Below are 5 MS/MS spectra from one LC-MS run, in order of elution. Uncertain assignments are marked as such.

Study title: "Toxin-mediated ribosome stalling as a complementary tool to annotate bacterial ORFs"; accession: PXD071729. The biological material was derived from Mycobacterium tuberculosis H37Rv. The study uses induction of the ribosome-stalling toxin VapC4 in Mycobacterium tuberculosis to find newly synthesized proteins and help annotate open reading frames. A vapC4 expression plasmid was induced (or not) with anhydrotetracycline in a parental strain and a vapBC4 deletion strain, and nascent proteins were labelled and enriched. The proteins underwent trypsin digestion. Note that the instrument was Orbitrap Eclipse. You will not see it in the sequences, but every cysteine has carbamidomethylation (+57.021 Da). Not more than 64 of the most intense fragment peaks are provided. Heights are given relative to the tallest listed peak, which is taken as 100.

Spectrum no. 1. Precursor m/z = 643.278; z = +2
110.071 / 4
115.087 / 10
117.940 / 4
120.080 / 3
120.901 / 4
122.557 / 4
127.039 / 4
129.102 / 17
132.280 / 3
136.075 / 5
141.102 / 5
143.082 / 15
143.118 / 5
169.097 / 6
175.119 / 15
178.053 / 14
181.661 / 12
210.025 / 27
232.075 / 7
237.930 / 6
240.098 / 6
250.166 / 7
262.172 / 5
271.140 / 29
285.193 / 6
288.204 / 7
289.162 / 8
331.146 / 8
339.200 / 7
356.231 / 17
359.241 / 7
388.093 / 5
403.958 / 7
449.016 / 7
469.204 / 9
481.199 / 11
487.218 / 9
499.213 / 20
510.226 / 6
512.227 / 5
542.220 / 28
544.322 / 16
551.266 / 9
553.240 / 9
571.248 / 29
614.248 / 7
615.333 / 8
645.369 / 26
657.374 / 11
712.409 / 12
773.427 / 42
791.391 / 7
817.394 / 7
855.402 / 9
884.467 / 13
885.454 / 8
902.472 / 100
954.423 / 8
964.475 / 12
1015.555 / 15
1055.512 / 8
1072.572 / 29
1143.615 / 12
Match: CAVYNAMADNR with an M+1 precursor - very weak, 30%; alternatively another sequence or form - moderate, 70%
Ion assignments:
110.071 / 4 n/a
115.087 / 10 n/a
117.940 / 4 n/a
120.080 / 3 n/a
120.901 / 4 n/a
122.557 / 4 n/a
127.039 / 4 n/a
129.102 / 17 n/a
132.280 / 3 n/a
136.075 / 5 immonium Y
141.102 / 5 n/a
143.082 / 15 n/a
143.118 / 5 n/a
169.097 / 6 n/a
175.119 / 15 y1
178.053 / 14 n/a
181.661 / 12 n/a
210.025 / 27 n/a
232.075 / 7 b2
237.930 / 6 n/a
240.098 / 6 n/a
250.166 / 7 n/a
262.172 / 5 n/a
271.140 / 29 n/a
285.193 / 6 n/a
288.204 / 7 n/a
289.162 / 8 y2
331.146 / 8 b3
339.200 / 7 n/a
356.231 / 17 n/a
359.241 / 7 n/a
388.093 / 5 n/a
403.958 / 7 n/a
449.016 / 7 n/a
469.204 / 9 y8-NH3²⁺
481.199 / 11 n/a
487.218 / 9 n/a
499.213 / 20 n/a
510.226 / 6 n/a
512.227 / 5 n/a
542.220 / 28 n/a
544.322 / 16 n/a
551.266 / 9 n/a
553.240 / 9 n/a
571.248 / 29 n/a
614.248 / 7 n/a
615.333 / 8 n/a
645.369 / 26 n/a
657.374 / 11 n/a
712.409 / 12 n/a
773.427 / 42 n/a
791.391 / 7 n/a
817.394 / 7 n/a
855.402 / 9 n/a
884.467 / 13 n/a
885.454 / 8 n/a
902.472 / 100 n/a
954.423 / 8 y8
964.475 / 12 n/a
1015.555 / 15 n/a
1055.512 / 8 n/a
1072.572 / 29 n/a
1143.615 / 12 n/a

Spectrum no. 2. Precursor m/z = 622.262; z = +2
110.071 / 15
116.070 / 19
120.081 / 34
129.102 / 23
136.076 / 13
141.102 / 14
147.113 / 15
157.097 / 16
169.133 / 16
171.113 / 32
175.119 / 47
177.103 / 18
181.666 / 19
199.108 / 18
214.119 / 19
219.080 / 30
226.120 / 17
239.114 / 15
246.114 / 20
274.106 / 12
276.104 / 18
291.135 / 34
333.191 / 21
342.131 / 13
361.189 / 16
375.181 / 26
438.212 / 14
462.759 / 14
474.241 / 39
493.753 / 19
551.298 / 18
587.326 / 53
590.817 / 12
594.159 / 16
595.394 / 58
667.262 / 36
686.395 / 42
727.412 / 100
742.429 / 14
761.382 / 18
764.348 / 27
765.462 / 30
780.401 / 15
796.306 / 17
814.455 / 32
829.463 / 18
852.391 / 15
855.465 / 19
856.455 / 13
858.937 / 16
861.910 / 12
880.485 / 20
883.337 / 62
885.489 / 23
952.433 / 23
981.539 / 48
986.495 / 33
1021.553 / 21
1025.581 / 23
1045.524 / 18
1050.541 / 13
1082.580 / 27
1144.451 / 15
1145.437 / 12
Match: VGGFSEGGCW(diox)R - strong, 85%; alternatively another sequence or form - very weak, 15%
Calculated mass: 1242.5088 Da
Share of listed intensity explained: 21%
Species: Mycobacterium tuberculosis
Ion assignments:
110.071 / 15 n/a
116.070 / 19 n/a
120.081 / 34 immonium F
129.102 / 23 a2
136.076 / 13 n/a
141.102 / 14 n/a
147.113 / 15 n/a
157.097 / 16 b2
169.133 / 16 n/a
171.113 / 32 n/a
175.119 / 47 y1
177.103 / 18 n/a
181.666 / 19 n/a
199.108 / 18 n/a
214.119 / 19 b3
219.080 / 30 n/a
226.120 / 17 n/a
239.114 / 15 n/a
246.114 / 20 n/a
274.106 / 12 n/a
276.104 / 18 n/a
291.135 / 34 n/a
333.191 / 21 a4
342.131 / 13 n/a
361.189 / 16 b4
375.181 / 26 y2-H2O
438.212 / 14 n/a
462.759 / 14 n/a
474.241 / 39 n/a
493.753 / 19 n/a
551.298 / 18 n/a
587.326 / 53 n/a
590.817 / 12 n/a
594.159 / 16 n/a
595.394 / 58 n/a
667.262 / 36 y5
686.395 / 42 n/a
727.412 / 100 n/a
742.429 / 14 n/a
761.382 / 18 n/a
764.348 / 27 n/a
765.462 / 30 n/a
780.401 / 15 n/a
796.306 / 17 y6
814.455 / 32 n/a
829.463 / 18 n/a
852.391 / 15 n/a
855.465 / 19 n/a
856.455 / 13 n/a
858.937 / 16 n/a
861.910 / 12 n/a
880.485 / 20 n/a
883.337 / 62 y7
885.489 / 23 n/a
952.433 / 23 n/a
981.539 / 48 n/a
986.495 / 33 n/a
1021.553 / 21 n/a
1025.581 / 23 n/a
1045.524 / 18 n/a
1050.541 / 13 n/a
1082.580 / 27 n/a
1144.451 / 15 y10
1145.437 / 12 n/a

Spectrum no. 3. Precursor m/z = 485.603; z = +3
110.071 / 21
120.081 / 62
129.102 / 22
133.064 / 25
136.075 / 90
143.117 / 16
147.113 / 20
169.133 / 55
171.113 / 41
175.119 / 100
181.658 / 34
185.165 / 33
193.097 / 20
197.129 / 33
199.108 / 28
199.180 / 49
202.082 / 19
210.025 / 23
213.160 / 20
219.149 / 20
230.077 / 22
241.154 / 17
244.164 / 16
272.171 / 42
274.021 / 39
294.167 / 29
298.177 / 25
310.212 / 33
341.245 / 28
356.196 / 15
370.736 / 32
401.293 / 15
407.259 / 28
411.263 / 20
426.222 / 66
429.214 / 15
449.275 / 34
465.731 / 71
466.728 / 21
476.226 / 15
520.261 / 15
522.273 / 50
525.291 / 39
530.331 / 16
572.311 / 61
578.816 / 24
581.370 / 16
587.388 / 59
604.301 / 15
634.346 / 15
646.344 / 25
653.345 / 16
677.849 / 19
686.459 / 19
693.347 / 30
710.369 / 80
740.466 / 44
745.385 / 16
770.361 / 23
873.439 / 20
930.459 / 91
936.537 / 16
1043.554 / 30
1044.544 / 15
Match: TPVLIGYGQVNHR with an M+1 precursor - very strong, 99%
Calculated mass: 1452.7837 Da
Share of listed intensity explained: 51%
Species: Mycobacterium tuberculosis
Ion assignments:
110.071 / 21 immonium H
120.081 / 62 n/a
129.102 / 22 n/a
133.064 / 25 n/a
136.075 / 90 immonium Y
143.117 / 16 n/a
147.113 / 20 n/a
169.133 / 55 int PV-CO
171.113 / 41 a2
175.119 / 100 y1
181.658 / 34 n/a
185.165 / 33 int VL-CO
193.097 / 20 n/a
197.129 / 33 int PV
199.108 / 28 b2
199.180 / 49 n/a
202.082 / 19 n/a
210.025 / 23 n/a
213.160 / 20 int VL
219.149 / 20 n/a
230.077 / 22 n/a
241.154 / 17 n/a
244.164 / 16 n/a
272.171 / 42 n/a
274.021 / 39 n/a
294.167 / 29 y2-H2O
298.177 / 25 b3
310.212 / 33 int PVL
341.245 / 28 n/a
356.196 / 15 n/a
370.736 / 32 n/a
401.293 / 15 n/a
407.259 / 28 n/a
411.263 / 20 b4
426.222 / 66 y3
429.214 / 15 n/a
449.275 / 34 n/a
465.731 / 71 y8²⁺
466.728 / 21 n/a
476.226 / 15 n/a
520.261 / 15 n/a
522.273 / 50 y9²⁺
525.291 / 39 y4
530.331 / 16 n/a
572.311 / 61 n/a
578.816 / 24 y10²⁺
581.370 / 16 b6
587.388 / 59 n/a
604.301 / 15 n/a
634.346 / 15 n/a
646.344 / 25 n/a
653.345 / 16 y5
677.849 / 19 n/a
686.459 / 19 n/a
693.347 / 30 y6-NH3
710.369 / 80 y6
740.466 / 44 n/a
745.385 / 16 n/a
770.361 / 23 n/a
873.439 / 20 y7
930.459 / 91 y8
936.537 / 16 n/a
1043.554 / 30 y9
1044.544 / 15 n/a

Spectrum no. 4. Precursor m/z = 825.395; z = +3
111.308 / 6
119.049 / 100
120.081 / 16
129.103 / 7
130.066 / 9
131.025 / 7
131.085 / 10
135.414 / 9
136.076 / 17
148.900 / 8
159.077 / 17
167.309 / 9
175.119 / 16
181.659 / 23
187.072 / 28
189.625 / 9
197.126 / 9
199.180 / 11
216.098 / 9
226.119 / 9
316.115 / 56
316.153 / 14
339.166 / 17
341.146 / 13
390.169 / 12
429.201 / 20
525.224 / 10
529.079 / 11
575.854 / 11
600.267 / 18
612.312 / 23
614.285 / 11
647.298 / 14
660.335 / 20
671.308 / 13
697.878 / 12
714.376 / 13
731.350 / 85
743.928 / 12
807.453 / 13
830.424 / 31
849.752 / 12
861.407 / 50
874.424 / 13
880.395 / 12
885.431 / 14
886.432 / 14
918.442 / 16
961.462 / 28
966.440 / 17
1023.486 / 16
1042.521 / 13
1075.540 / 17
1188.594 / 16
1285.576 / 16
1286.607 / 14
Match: DAEILATNTSATGDLDTLAGHCAR with an M+1 precursor - strong, 90%
Calculated mass: 2472.1551 Da
Share of listed intensity explained: 26%
Species: Mycobacterium tuberculosis
Ion assignments:
111.308 / 6 n/a
119.049 / 100 n/a
120.081 / 16 n/a
129.103 / 7 n/a
130.066 / 9 n/a
131.025 / 7 n/a
131.085 / 10 n/a
135.414 / 9 n/a
136.076 / 17 n/a
148.900 / 8 n/a
159.077 / 17 a2
167.309 / 9 n/a
175.119 / 16 y1
181.659 / 23 n/a
187.072 / 28 b2
189.625 / 9 n/a
197.126 / 9 n/a
199.180 / 11 n/a
216.098 / 9 n/a
226.119 / 9 n/a
316.115 / 56 b3
316.153 / 14 n/a
339.166 / 17 n/a
341.146 / 13 n/a
390.169 / 12 n/a
429.201 / 20 b4
525.224 / 10 n/a
529.079 / 11 n/a
575.854 / 11 n/a
600.267 / 18 y5
612.312 / 23 n/a
614.285 / 11 n/a
647.298 / 14 n/a
660.335 / 20 n/a
671.308 / 13 y6
697.878 / 12 n/a
714.376 / 13 b7
731.350 / 85 n/a
743.928 / 12 n/a
807.453 / 13 n/a
830.424 / 31 n/a
849.752 / 12 n/a
861.407 / 50 n/a
874.424 / 13 n/a
880.395 / 12 y17²⁺
885.431 / 14 y8
886.432 / 14 y8+i
918.442 / 16 n/a
961.462 / 28 n/a
966.440 / 17 y19²⁺
1023.486 / 16 n/a
1042.521 / 13 n/a
1075.540 / 17 n/a
1188.594 / 16 b12
1285.576 / 16 y12
1286.607 / 14 n/a

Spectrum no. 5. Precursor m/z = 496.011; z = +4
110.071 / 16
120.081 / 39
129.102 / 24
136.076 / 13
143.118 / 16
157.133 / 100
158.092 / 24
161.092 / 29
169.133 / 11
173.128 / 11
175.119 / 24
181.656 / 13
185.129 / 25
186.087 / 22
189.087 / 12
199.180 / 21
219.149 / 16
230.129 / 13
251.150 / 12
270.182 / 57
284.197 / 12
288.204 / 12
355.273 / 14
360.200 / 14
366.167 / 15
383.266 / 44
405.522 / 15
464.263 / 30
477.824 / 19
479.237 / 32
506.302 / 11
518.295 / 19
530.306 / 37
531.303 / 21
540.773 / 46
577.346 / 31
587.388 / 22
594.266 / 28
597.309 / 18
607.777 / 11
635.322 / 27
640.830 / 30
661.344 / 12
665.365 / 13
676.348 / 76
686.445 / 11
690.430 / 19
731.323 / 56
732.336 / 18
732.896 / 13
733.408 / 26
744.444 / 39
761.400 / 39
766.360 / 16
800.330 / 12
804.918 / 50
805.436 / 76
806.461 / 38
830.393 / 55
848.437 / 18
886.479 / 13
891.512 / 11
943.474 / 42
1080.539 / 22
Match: ALTSSGLASLHLVHDW(kyn)NR - strong, 90%
Calculated mass: 1980.0177 Da
Share of listed intensity explained: 47%
Species: Mycobacterium tuberculosis
Ion assignments:
110.071 / 16 immonium H
120.081 / 39 n/a
129.102 / 24 n/a
136.076 / 13 n/a
143.118 / 16 n/a
157.133 / 100 a2
158.092 / 24 y1-NH3
161.092 / 29 int TS-CO
169.133 / 11 n/a
173.128 / 11 n/a
175.119 / 24 y1
181.656 / 13 n/a
185.129 / 25 b2
186.087 / 22 n/a
189.087 / 12 int TS
199.180 / 21 n/a
219.149 / 16 n/a
230.129 / 13 n/a
251.150 / 12 int LH
270.182 / 57 n/a
284.197 / 12 n/a
288.204 / 12 n/a
355.273 / 14 n/a
360.200 / 14 n/a
366.167 / 15 y5²⁺
383.266 / 44 n/a
405.522 / 15 n/a
464.263 / 30 n/a
477.824 / 19 n/a
479.237 / 32 y3
506.302 / 11 n/a
518.295 / 19 n/a
530.306 / 37 n/a
531.303 / 21 n/a
540.773 / 46 y8²⁺
577.346 / 31 n/a
587.388 / 22 n/a
594.266 / 28 y4
597.309 / 18 y9²⁺
607.777 / 11 n/a
635.322 / 27 n/a
640.830 / 30 y10²⁺
661.344 / 12 n/a
665.365 / 13 n/a
676.348 / 76 y11²⁺
686.445 / 11 n/a
690.430 / 19 n/a
731.323 / 56 y5
732.336 / 18 n/a
732.896 / 13 y12²⁺
733.408 / 26 n/a
744.444 / 39 n/a
761.400 / 39 y13²⁺
766.360 / 16 n/a
800.330 / 12 n/a
804.918 / 50 y14²⁺
805.436 / 76 n/a
806.461 / 38 n/a
830.393 / 55 y6
848.437 / 18 y15²⁺
886.479 / 13 n/a
891.512 / 11 n/a
943.474 / 42 y7
1080.539 / 22 y8